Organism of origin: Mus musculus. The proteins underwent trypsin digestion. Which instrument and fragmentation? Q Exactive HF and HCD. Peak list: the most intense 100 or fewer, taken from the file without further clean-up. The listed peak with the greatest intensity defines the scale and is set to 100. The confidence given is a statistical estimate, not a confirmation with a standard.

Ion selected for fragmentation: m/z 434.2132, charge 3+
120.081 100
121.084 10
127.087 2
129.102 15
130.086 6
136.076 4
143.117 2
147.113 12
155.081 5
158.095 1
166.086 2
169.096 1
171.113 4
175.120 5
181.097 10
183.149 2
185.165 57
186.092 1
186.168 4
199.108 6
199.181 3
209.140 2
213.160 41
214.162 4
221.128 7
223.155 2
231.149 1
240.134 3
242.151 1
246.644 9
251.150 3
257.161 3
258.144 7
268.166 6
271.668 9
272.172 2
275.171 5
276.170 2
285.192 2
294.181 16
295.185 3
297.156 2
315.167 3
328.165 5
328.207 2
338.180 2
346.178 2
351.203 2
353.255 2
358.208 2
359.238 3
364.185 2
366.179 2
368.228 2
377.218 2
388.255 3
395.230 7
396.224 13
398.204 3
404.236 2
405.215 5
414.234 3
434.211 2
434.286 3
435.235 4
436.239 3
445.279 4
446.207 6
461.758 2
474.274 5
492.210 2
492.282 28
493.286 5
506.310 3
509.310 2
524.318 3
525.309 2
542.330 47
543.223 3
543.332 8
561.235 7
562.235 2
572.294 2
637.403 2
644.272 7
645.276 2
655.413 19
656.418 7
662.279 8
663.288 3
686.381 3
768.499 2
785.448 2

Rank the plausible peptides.
1. KGEMDTFPTFK 0.99

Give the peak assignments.
imm. F	120.081
y(4)	492.282
y(2)	294.181
y(1)-H2O	129.102
y(1)	147.113
imm. F M+1	121.084
y(4)++	246.644
b(6)	662.279
y(3)	395.230
b(6)-H2O	644.272
b(5)	561.235
b(4)	446.207
y(1)-NH3	130.086
int. TFP-H2O	328.165
y(4) M+1	493.286
y(4)-H2O	474.274
b(6) M+1	663.288
b(5)-H2O	543.223
b(3)	315.167
y(2) M+1	295.185
y(2)-H2O	276.170
precursor+++	434.211
y(3)-H2O	377.218
b(5) M+1	562.235
b(6)-H2O M+1	645.276
b(3)-H2O	297.156
int. TFP	346.178
b(2)-NH3	169.096

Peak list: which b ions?
b3, b4, b5 and b6.

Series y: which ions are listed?
y1, y2, y3 and y4.

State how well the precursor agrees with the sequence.
The theoretical value, m/z 434.2129, yields a relative error of +0.6 ppm.